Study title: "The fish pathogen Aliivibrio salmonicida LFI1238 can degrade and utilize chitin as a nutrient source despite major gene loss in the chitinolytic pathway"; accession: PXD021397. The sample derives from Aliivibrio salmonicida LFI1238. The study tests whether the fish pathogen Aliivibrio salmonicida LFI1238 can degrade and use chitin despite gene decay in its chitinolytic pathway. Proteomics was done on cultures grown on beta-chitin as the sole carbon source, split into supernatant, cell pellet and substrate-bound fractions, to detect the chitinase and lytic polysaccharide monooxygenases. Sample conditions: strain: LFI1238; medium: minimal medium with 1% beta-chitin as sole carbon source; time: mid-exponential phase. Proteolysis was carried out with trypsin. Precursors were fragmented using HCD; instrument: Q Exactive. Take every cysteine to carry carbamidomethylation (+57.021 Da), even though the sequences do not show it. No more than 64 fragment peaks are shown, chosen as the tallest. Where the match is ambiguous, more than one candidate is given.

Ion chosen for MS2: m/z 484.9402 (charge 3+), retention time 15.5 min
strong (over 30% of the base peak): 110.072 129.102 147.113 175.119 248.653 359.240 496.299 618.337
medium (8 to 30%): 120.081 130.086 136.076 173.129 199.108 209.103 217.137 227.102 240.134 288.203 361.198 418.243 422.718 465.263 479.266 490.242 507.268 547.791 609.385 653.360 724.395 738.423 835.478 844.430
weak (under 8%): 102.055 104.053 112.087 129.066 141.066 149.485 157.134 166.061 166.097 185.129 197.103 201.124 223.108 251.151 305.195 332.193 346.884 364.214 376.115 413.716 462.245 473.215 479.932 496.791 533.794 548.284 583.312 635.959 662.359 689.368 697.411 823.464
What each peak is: 175.12 y1, 288.20 y2, 359.24 y3, 496.30 y4, 248.65 y4^2+, 609.39 y5, 305.20 y5^2+, 738.42 y6, 835.48 y7, 418.24 y7^2+, 361.20 b3, 490.24 b4, 618.34 b5, 844.43 b7, 422.72 b7^2+, 479.27 b8^2+, 547.79 b9^2+, 583.31 b10^2+, 197.10 b2-NH3, 473.22 b4-NH3, 413.72 b7-H2O^2+, 462.25 a4, 157.13 AI-CO internal, 185.13 AI internal, 199.11 PE-CO internal, 209.10 HA internal, 227.10 PE internal, 251.15 IH internal, 548.28 PEIHA internal, 102.06 immonium E, 110.07 immonium H, 112.09 immonium R-NH3, 120.08 immonium F
Interpretation: RGFEKPEIHAIR
Confidence: confident, 99%
Mods: none | Elemental formula: C65H105N21O17 | Mass error: -0.7 ppm | Explained intensity: 61% | Cleavages seen: 9 of 11 | Protein: Acyl-[acyl-carrier-protein]--UDP-N-acetylglucosamine O-acyltransferase (lpxA, B6EJW8) | Location: 205-216 | Order taken from the database: R1-F3